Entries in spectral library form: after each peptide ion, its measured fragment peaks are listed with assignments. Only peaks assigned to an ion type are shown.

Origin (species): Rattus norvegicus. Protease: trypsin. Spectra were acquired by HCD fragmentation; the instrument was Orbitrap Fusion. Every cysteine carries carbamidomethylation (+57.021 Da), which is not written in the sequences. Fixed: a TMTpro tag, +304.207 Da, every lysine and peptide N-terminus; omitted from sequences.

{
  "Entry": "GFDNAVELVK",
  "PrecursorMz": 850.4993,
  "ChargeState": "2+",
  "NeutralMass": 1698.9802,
  "mass_to_charge": [120.0809,305.2145,362.2359,451.3200,509.3051,550.3885,624.3311,663.4726,738.3740,781.4169,792.5148,809.4110,841.4937,841.9862,880.4828,891.5823,908.4788,962.6171,1037.5216,1076.6595,1150.6071,1249.6766],
  "abundance": [10,41,19,100,6,21,36,19,20,11,17,38,7,8,5,7,26,5,35,4,21,14],
  "annotation": ["immonium F","tag ion","b1+","y1+","b2+","y2+","b3+","y3+","b4+","a5+","y4+","b5+","precursor-H2O++","precursor-NH3++","a6+","y5+","b6+","y6+","b7+","y7+","b8+","b9+"]
}
P(correct): 0.99

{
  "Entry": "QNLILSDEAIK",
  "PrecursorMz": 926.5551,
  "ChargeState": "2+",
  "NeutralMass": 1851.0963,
  "mass_to_charge": [305.2147,405.2782,433.2733,451.3203,519.3212,547.3162,564.4041,632.4048,635.4417,660.4002,745.4888,764.4845,773.4843,886.5687,887.5715,966.5425,967.5464,973.6021,1079.6257,1080.6283,1088.6267,1288.7107],
  "abundance": [42,18,62,100,8,57,30,32,22,86,10,25,76,23,25,26,26,8,22,27,9,10],
  "annotation": ["tag ion","a1+","b1+","y1+","a2+","b2+","y2+","a3+","y3+","b3+","a4+","y4+","b4+","b5+","b5+ iso1","y6+","y6+ iso1","b6+","y7+","y7+ iso1","b7+","b9+"]
}
P(correct): 0.99

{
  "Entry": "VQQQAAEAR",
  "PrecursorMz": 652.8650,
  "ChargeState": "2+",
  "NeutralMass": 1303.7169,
  "mass_to_charge": [158.0924,175.1190,229.1298,246.1561,305.2146,376.2881,404.2831,446.2366,532.3420,660.4005,773.3881,788.4578,859.4971,860.4964,901.4493],
  "abundance": [25,96,21,100,32,23,45,8,23,10,9,11,9,10,9],
  "annotation": ["y1-NH3+","y1+","y2-NH3+","y2+","tag ion","a1+","b1+","y4+","b2+","b3+","y7+","b4+","b5+","b5+ iso1","y8+"]
}
P(correct): 0.99